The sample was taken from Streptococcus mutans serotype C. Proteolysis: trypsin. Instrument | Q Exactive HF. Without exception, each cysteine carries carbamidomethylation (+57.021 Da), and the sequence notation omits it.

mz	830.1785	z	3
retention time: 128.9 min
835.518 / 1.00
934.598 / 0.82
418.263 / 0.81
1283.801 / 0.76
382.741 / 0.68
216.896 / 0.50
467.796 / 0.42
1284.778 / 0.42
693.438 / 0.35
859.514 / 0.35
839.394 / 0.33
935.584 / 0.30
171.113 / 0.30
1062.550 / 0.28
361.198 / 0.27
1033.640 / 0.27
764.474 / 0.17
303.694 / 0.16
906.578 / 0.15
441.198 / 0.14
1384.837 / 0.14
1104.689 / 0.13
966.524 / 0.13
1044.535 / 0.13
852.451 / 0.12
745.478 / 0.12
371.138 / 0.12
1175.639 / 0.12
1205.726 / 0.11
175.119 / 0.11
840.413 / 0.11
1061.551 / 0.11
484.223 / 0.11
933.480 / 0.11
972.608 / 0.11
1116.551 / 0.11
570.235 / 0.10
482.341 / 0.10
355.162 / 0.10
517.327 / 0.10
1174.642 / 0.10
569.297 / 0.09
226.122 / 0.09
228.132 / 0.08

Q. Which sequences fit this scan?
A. {"RVIIPNAAVVATPTLINTLIGLTK": "high"}

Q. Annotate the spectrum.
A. 171.11: AV internal, 228.13: IN internal, 382.74: b7(2+), 418.26: y4, 467.80: b9(2+), 482.34: b4, 517.33: b10(2+), 693.44: b6, 745.48: y7, 764.47: b7, 835.52: b8, 859.51: y8, 934.60: b9, 972.61: y9, 1033.64: b10, 1104.69: b11, 1205.73: b12, 1283.80: y12, 1284.78: b13-H2O, 1384.84: y13

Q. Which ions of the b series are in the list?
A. b4, b6, b7, b8, b9, b10, b11 and b12.